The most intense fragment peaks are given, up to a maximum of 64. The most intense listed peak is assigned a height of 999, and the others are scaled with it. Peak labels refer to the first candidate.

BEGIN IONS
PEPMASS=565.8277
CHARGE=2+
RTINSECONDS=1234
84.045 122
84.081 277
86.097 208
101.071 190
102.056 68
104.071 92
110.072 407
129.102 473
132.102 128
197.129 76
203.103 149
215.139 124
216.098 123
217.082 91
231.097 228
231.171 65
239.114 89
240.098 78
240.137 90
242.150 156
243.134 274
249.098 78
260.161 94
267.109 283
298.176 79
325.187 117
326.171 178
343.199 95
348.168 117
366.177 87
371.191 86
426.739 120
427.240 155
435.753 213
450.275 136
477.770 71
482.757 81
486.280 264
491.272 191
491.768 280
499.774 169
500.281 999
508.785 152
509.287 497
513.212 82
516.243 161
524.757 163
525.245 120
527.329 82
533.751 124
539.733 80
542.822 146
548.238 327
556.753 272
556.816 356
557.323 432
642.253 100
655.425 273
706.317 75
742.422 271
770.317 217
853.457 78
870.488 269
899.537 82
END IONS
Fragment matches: 132.102 y1, 527.329 b4, 655.425 b5, 500.281 b8^2+, 243.134 y2-H2O, 371.191 y3-H2O, 491.272 b8-H2O^2+, 491.768 b8-NH3^2+, 557.323 precursor-NH3^2+, 84.045 imm. E-H2O, 84.081 imm. K-NH3, 86.097 imm. L/I, 101.071 imm. Q, 102.056 imm. E
Best match: REKLKSQEI (90%)
Mass error: -4.1 ppm | Share of listed intensity explained: 31% | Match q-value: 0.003 | Protein's organism: Homo sapiens | Neutral mass: 1129.641 Da | Order not shown by the fragments: R1-L4, S6-E8

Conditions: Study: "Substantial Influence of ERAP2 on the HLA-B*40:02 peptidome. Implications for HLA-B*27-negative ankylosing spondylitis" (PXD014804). Origin (species): Homo sapiens. Recorded for this sample: strain: HMy2.C1R transfected with HLA-B*40:02; material: B lymphoblastoid cells; extract: HLA class I-bound peptides (W6/32 immunoaffinity, acid elution). Protease digestion: not performed. MS2 spectra: HCD, acquired on Q Exactive.